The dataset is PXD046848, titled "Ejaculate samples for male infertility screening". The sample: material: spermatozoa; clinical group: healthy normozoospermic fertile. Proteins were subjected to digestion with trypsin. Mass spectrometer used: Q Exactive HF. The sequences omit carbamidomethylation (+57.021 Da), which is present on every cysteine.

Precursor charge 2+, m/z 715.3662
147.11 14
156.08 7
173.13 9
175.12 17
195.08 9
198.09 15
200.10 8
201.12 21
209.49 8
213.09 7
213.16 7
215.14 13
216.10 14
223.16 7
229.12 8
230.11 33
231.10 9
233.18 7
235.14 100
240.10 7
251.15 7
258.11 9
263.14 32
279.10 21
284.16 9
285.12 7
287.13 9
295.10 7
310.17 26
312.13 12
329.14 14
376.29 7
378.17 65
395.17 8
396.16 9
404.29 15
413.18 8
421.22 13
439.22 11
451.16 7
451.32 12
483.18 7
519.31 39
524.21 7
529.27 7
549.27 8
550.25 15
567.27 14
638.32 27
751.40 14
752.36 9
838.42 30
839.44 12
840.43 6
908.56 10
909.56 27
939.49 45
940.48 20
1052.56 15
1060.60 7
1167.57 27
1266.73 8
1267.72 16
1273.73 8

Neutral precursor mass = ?
With 1.00728 as the proton mass, (m/z − 1.00728) × 2 = 1428.718 Da.

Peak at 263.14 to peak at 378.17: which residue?
The spacing comes out at 115.03. That corresponds to aspartate (D), residue mass 115.03.

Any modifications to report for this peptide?
None.

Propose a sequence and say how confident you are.
VYDLTSLAQEYK
ID confidence: almost certain

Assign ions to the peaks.
| m/z | ion |
|---|---|
| 147.11 | y1+ |
| 310.17 | y2+ |
| 439.22 | y3+ |
| 567.27 | y4+ |
| 638.32 | y5+ |
| 751.40 | y6+ |
| 838.42 | y7+ |
| 939.49 | y8+ |
| 1052.56 | y9+ |
| 1167.57 | y10+ |
| 263.14 | b2+ |
| 378.17 | b3+ |
| 549.27 | y4-H2O+ |
| 550.25 | y4-NH3+ |
| 235.14 | a2+ |
| 200.10 | internal AQ |
| 201.12 | internal SL |
| 215.14 | internal LT |
| 229.12 | internal DL |
| 230.11 | internal QE-CO |
| 240.10 | internal QE-H2O |
| 258.11 | internal QE |
| 279.10 | internal YD |
| 329.14 | internal AQE |

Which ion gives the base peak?
The identity of the m/z 235.14 peak is a2+: the first 2 residues (VY), charge 1+, minus CO.

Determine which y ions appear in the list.
y1, y2, y3, y4, y5, y6, y7, y8, y9 and y10.